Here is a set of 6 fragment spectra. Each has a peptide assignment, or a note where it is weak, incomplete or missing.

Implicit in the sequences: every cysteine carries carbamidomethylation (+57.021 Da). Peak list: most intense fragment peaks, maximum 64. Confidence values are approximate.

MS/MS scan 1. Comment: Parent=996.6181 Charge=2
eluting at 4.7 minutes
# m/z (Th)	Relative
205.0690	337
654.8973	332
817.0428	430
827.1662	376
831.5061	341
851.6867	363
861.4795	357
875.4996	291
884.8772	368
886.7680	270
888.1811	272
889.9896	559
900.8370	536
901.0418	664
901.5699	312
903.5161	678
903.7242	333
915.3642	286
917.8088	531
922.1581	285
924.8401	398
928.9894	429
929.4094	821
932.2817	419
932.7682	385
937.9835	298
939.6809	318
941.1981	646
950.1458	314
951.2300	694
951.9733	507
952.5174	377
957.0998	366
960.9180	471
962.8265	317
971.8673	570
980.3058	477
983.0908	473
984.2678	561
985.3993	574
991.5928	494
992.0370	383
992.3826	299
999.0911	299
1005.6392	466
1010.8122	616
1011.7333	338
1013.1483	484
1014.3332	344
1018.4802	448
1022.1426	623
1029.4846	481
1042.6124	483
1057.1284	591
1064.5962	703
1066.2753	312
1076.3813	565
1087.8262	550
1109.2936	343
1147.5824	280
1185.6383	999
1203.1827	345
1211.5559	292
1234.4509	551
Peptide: none found

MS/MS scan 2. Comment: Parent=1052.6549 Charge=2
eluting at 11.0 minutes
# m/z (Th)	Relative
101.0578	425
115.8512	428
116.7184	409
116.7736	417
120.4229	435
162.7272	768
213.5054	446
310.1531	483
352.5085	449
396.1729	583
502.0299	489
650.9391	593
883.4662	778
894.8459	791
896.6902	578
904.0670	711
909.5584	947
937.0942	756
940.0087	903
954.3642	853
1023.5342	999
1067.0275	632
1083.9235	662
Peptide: no confident match

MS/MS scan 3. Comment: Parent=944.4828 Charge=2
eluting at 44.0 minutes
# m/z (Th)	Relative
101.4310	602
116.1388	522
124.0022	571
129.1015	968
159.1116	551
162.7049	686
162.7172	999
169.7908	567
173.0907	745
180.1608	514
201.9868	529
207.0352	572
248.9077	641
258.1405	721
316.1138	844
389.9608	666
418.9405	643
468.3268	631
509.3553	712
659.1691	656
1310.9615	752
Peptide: unidentified

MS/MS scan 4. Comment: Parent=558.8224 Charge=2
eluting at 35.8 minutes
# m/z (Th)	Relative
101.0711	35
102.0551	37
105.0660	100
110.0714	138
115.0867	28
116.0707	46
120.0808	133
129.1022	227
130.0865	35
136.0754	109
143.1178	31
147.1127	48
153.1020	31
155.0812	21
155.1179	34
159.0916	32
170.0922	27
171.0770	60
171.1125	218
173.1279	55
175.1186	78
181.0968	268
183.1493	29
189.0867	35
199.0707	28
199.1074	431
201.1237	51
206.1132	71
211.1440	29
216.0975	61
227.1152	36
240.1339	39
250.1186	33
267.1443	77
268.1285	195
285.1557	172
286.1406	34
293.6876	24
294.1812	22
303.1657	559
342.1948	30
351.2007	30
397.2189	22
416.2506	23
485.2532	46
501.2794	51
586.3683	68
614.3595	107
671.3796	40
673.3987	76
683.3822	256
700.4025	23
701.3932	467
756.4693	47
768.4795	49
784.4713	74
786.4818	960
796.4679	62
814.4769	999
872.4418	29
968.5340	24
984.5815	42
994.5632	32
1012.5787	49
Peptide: unidentified

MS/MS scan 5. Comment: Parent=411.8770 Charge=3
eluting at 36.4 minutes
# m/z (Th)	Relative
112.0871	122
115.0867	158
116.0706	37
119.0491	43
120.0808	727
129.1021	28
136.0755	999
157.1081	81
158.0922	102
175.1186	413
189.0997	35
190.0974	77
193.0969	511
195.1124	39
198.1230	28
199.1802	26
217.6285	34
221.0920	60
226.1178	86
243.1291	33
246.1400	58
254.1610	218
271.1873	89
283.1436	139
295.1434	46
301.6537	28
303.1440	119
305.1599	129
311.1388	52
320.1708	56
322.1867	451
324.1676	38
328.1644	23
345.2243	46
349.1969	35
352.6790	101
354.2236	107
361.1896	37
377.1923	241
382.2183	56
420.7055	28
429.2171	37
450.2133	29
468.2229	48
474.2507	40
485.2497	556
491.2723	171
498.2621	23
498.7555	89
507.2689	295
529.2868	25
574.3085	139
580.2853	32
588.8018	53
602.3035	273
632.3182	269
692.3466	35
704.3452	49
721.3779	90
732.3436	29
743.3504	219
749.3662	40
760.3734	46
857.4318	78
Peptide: no confident match

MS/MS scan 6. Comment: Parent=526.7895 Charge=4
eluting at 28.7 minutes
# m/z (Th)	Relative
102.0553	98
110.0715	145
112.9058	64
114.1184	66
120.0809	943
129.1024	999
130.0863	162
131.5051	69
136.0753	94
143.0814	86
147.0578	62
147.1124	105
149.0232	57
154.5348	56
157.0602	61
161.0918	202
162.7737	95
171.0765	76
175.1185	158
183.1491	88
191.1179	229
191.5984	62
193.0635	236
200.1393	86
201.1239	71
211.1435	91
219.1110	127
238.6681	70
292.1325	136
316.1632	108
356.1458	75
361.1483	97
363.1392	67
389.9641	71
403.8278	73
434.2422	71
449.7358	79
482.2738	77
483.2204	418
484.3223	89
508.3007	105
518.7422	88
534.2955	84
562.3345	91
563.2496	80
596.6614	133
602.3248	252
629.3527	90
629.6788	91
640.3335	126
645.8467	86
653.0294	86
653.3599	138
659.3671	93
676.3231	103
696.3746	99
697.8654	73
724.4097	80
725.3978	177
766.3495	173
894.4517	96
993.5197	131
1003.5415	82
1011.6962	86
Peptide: no reliable match

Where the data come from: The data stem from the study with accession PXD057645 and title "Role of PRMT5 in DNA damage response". The sample was sourced from Homo sapiens. Recorded for this sample: treatment: untreated. Digestion was done with trypsin. Acquisition details: instrument Orbitrap Exploris 240, fragmentation HCD.